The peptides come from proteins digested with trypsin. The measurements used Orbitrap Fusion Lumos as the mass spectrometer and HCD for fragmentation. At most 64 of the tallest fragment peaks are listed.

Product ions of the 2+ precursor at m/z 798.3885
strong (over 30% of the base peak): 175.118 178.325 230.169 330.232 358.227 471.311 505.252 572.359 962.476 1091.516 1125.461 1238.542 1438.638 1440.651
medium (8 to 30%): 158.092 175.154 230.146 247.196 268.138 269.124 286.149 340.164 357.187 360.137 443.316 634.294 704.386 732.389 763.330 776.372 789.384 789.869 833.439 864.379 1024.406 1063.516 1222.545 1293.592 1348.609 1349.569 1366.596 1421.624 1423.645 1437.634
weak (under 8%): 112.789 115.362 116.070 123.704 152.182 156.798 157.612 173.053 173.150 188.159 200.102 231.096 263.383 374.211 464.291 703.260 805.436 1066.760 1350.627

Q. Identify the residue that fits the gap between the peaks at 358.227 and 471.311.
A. A difference of 113.084 is observed; it matches leucine or isoleucine (L/I), residue mass 113.084.

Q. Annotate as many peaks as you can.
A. 175.118 is y1; 374.211 is y3; 505.252 is y4; 634.294 is y5; 763.330 is y6; 864.379 is y7; 1024.406 is y8; 1125.461 is y9; 1238.542 is y10; 358.227 is b1; 471.311 is b2; 572.359 is b3; 732.389 is b4; 833.439 is b5; 962.476 is b6; 1091.516 is b7; 1222.545 is b8; 1293.592 is b9; 158.092 is y1-NH3; 286.149 is y2-NH3; 357.187 is y3-NH3; 330.232 is a1; 443.316 is a2; 805.436 is a5; 1063.516 is a7; 789.384 is parent-H2O²⁺; 789.869 is parent-NH3²⁺; 200.102 is internal-AQ; 231.096 is internal-TE; 360.137 is internal-TEE; 230.169 is cleaved tag

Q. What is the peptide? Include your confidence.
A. (+229.16)-QLTC(+57.02)TEEMAQR (prob. 0.99)

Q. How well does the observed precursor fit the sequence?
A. The theoretical m/z is 798.3896, which gives an error of -1.4 ppm.

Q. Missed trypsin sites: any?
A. Missed cleavages: none.